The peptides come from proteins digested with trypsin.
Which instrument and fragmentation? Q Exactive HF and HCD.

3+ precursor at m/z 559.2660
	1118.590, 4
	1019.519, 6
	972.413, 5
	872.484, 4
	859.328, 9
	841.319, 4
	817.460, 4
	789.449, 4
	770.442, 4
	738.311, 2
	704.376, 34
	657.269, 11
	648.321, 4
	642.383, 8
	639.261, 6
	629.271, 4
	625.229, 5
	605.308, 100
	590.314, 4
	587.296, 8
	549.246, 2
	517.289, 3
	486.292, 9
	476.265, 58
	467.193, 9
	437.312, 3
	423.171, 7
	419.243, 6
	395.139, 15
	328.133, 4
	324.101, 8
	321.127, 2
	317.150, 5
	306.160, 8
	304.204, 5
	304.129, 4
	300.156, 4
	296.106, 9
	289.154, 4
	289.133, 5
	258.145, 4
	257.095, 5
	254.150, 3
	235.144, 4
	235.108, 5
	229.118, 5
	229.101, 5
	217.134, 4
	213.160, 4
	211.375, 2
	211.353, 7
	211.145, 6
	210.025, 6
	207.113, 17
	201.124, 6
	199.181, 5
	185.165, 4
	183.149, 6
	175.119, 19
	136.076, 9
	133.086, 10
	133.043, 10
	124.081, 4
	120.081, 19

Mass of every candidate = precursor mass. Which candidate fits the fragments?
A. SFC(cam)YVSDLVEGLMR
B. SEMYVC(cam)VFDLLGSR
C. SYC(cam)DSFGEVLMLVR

It is A, SFC(cam)YVSDLVEGLMR. b and y ions matched in the spectrum: 14 for A, 1 for B and 1 for C.

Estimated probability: 99%
Peak labels: 120.08 = imm F | 133.04 = imm C(cam) | 136.08 = imm Y | 175.12 = y1 | 185.17 = int LV-CO | 201.12 = int DL-CO | 207.11 = a2 | 213.16 = int LV | 229.12 = int DL | 235.11 = b2 | 289.13 = y2-NH3 | 296.11 = int C(cam)Y-CO | 300.16 = int EGL | 306.16 = y2 | 324.10 = int C(cam)Y | 395.14 = b3 | 419.24 = y3 | 423.17 = int C(cam)YV | 476.27 = y4 | 587.30 = y5-H2O | 605.31 = y5 | 629.27 = a5 | 639.26 = b5-H2O | 657.27 = b5 | 704.38 = y6 | 817.46 = y7 | 841.32 = b7-H2O | 859.33 = b7 | 972.41 = b8 | 1019.52 = y9 | 1118.59 = y10